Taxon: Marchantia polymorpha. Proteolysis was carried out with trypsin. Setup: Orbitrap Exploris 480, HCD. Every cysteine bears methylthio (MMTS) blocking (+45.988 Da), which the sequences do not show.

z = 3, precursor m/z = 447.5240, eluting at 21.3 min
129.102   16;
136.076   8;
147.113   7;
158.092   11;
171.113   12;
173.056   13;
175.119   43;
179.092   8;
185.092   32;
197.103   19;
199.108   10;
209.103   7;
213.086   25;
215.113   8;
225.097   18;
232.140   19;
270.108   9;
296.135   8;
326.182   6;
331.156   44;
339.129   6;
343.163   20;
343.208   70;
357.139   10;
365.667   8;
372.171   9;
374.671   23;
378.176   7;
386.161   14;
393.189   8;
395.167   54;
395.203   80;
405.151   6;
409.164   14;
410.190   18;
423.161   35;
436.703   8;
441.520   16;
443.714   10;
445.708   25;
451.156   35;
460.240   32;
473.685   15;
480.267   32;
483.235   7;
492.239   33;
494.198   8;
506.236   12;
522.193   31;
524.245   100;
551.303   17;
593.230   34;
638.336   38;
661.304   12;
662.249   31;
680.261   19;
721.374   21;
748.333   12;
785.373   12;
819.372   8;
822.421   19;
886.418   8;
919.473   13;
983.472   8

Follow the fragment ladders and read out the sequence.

A precursor at m/z 447.5240 with charge 3+ means a neutral mass of 1339.550 Da.

The y ladder begins at 19.018 (water plus a proton) and is read from the C-terminus:
y1 175.119: +156.101 = R
y2 232.140: +57.021 = G
y3 395.203: +163.063 = Y
y4 524.245: +129.042 = E
y5 661.304: +137.059 = H
y6 748.333: +87.029 = S
y7 819.372: +71.039 = A
Remaining mass between the last y ion and MH+: 521.19 = a gap, not read here

Beginning at a proton (1.007), read the b ions from the N-terminus:
b(n) 451.156: +450.149 = a gap, not read here
b(n) 522.193: +71.037 = A
b(n) 593.230: +71.037 = A
b(n) 680.261: +87.031 = S

These steps get as far as [450.149 Da]AASHEYGR, leaving the gaps open.

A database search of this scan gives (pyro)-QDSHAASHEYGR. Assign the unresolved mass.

450.149 = (pyro)-QDSH (calculated 450.150)
Peptide mass: 1339.554 Da (calculated).

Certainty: 99%
Peaks accounted for: 175.119 y1, 232.140 y2, 395.203 y3, 524.245 y4, 661.304 y5, 331.156 y5²⁺, 748.333 y6, 374.671 y6²⁺, 819.372 y7, 410.190 y7²⁺, 445.708 y8²⁺, 343.163 y9³⁺, 372.171 y10³⁺, 451.156 b4, 522.193 b5, 593.230 b6, 680.261 b7, 409.164 b8²⁺, 473.685 b9²⁺, 158.092 y1-NH3, 215.113 y2-NH3, 378.176 y3-NH3, 506.236 y4-H2O, 365.667 y6-H2O²⁺, 436.703 y8-H2O²⁺, 662.249 b7-H2O, 423.161 a4, 494.198 a5, 441.520 prec-H2O³⁺, 197.103 int(SH-CO), 209.103 int(HA), 225.097 int(SH), 296.135 int(SHA), 136.076 immonium Y